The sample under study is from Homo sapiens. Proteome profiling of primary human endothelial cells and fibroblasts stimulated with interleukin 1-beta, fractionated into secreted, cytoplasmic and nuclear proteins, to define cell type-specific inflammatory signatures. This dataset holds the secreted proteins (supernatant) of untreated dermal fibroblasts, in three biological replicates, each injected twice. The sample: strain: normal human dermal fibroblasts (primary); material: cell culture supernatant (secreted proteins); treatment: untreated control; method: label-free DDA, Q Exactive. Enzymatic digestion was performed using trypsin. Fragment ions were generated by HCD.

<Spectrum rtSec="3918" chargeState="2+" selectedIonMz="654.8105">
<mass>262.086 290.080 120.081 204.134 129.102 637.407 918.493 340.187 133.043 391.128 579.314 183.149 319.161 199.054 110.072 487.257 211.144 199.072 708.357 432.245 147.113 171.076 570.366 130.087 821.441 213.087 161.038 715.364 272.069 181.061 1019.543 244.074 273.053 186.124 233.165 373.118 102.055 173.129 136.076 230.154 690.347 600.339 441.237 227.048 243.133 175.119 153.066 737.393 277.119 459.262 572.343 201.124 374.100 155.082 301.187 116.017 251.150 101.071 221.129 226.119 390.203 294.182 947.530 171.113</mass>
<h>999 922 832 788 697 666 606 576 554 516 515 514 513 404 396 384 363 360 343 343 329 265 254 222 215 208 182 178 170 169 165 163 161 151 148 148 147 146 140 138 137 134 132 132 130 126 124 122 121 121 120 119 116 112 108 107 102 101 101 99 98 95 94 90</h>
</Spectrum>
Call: C[+57.0215]ETPLEFLN[+0.9840]GK
Confidence: 99%
Backbone bonds with an ion: 9 of 10; Protein match: Sushi, von Willebrand factor type A, EGF and pentraxin domain-containing protein 1 (SVEP1, Q4LDE5); Protein's organism: Homo sapiens; Neutral mass: 1307.606 Da
Marked peaks: Imm-E 102.06, Imm-F 120.08, y1-H2O 129.10, y1-NH3 130.09, a1 133.04, y1 147.11, int. PL-CO 183.15, y2-H2O 186.12, y2 204.13, int. PL 211.14, int. LE 243.13, a2 262.09, b2-H2O 272.07, int. EF 277.12, b2 290.08, y3 319.16, int. PLE 340.19, b3-H2O 373.12, int. LEF 390.20, b3 391.13, y4 432.25, int. ETPL 441.24, int. PLEF 487.26, y5 579.31, int. PLEFL 600.34, y6-H2O 690.35, y6 708.36, int. PLEFLN[+0.9840] 715.36, y7 821.44, y8 918.49, y9 1019.54